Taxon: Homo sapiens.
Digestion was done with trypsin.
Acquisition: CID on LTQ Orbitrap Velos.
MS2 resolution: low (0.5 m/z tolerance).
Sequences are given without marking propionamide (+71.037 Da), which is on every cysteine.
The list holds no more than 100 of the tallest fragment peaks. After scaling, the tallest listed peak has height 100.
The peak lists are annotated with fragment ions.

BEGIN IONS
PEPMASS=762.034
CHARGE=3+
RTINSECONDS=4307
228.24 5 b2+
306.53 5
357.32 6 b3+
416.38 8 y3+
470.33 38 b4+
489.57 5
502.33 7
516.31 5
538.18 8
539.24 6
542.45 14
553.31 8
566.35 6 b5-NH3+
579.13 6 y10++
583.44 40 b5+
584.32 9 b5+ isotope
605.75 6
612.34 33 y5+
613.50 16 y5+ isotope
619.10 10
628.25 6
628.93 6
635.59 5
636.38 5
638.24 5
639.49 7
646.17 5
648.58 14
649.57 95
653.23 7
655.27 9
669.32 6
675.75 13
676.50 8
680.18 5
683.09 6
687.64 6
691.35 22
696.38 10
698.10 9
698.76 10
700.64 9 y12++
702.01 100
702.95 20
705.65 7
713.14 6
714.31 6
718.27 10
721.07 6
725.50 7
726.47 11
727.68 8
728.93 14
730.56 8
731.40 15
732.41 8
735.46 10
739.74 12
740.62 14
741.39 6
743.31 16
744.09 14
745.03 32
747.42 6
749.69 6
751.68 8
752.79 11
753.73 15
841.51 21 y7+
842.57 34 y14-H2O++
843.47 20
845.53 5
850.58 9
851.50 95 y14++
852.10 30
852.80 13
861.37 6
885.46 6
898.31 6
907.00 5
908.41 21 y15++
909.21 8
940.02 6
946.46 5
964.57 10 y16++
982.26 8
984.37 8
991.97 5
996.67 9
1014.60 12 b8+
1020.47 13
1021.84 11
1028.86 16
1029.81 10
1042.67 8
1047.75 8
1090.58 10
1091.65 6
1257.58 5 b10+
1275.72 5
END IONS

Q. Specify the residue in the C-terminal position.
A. Arginine, written R.

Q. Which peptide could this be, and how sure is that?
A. NIELICQENEGENDPVLQR
ID confidence: very strong, 99%

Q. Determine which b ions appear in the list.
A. b2, b3, b4, b5, b8 and b10.

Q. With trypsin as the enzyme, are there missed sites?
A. Zero missed sites.

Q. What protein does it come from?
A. Microtubule-associated protein RP/EB family member 1 (MAPRE1, Q15691), residues 223 to 241.

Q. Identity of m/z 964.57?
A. The peak at m/z 964.57 belongs to y16++, i.e. the last 16 residues (LICQENEGENDPVLQR), charge 2+.